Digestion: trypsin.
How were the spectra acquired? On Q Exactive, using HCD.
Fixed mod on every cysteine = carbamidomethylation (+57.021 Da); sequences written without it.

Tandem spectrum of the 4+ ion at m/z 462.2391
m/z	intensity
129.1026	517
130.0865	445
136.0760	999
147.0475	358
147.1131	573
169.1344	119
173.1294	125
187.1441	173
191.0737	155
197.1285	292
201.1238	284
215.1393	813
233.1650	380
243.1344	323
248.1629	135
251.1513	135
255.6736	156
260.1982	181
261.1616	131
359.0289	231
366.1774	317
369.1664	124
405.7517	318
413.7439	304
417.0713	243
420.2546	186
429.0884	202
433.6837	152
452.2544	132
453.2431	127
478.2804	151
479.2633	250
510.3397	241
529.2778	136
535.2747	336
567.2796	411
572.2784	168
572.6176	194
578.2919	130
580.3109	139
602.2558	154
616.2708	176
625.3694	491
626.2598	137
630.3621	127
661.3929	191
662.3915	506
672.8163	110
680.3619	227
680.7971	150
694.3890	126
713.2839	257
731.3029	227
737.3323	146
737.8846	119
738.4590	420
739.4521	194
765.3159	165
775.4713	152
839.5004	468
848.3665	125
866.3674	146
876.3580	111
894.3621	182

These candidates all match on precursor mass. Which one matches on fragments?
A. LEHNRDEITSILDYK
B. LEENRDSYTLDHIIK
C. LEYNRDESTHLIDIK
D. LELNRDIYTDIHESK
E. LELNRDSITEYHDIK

Option B, LEENRDSYTLDHIIK. Matched b and y fragment ions: 5 for A, 15 for B, 9 for C, 5 for D and 6 for E.

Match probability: 0.99
Fragment ions: 129.1026 [y1-H2O], 130.0865 [y1-NH3], 136.0760 [imm(Y)], 147.1131 [y1], 187.1441 [y3++], 215.1393 [a2], 243.1344 [b2], 251.1513 [internal HI], 255.6736 [y4++], 260.1982 [y2], 366.1774 [internal LDH], 420.2546 [y7++], 479.2633 [internal LDHI], 510.3397 [y4], 535.2747 [y13+++], 567.2796 [b14+++], 578.2919 [y14+++], 625.3694 [y5], 737.3323 [b12++], 737.8846 [y12++], 738.4590 [y6], 839.5004 [y7]